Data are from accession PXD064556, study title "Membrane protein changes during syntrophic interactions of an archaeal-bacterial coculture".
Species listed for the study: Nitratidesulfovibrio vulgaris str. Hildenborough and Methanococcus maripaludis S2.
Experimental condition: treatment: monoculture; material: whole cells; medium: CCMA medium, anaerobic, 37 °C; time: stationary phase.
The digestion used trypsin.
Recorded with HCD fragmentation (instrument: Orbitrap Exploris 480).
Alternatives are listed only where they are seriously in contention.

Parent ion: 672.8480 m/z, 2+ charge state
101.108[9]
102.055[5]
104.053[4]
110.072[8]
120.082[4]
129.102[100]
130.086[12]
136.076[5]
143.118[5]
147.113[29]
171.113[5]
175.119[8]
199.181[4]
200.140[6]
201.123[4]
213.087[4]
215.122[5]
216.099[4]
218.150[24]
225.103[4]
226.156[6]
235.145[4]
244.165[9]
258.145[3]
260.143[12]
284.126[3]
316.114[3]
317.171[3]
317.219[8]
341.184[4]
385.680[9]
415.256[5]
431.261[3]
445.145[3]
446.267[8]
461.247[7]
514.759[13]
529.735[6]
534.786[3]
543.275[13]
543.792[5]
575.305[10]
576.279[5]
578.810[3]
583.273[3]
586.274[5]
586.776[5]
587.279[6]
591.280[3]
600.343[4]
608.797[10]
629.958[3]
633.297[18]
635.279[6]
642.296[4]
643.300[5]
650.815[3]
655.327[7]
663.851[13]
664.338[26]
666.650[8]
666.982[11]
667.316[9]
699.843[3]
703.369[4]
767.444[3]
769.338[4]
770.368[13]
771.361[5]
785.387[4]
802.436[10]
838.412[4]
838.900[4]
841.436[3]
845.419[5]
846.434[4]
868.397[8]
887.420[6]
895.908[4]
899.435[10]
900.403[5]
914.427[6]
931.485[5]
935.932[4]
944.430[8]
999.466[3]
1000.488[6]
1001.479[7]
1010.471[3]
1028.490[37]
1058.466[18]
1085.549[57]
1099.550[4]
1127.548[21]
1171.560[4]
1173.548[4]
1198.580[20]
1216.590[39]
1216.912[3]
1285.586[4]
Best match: KMGPEQVEEVAK [0.99]
Chemical formula: C57H97N15O20S
Precursor error: +4.4 ppm
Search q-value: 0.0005
Protein: F420-dependent methylenetetrahydromethanopterin dehydrogenase (mtd, Q6M099)
Protein's organism: Methanococcus maripaludis
Fragment assignments: 101.11 is a1, 102.06 is E immonium, 104.05 is M immonium, 129.10 is y1-H2O, 130.09 is y1-NH3, 143.12 is VA-CO internal, 147.11 is y1, 171.11 is VA internal, 200.14 is y2-H2O, 201.12 is y2-NH3, 218.15 is y2, 260.14 is b2, 284.13 is GPE internal, 317.17 is b3, 317.22 is y3, 446.27 is y4, 514.76 is y9^2+, 543.28 is y10^2+, 575.31 is y5, 583.27 is PEQVE internal, 591.28 is b11-NH3^2+, 608.80 is y11^2+, 663.85 is precursor-H2O^2+, 664.34 is precursor-NH3^2+, 802.44 is y7, 899.44 is b8, 931.49 is y8, 1010.47 is b9-H2O, 1028.49 is b9, 1085.55 is y10, 1099.55 is a10, 1127.55 is b10, 1198.58 is b11, 1216.59 is y11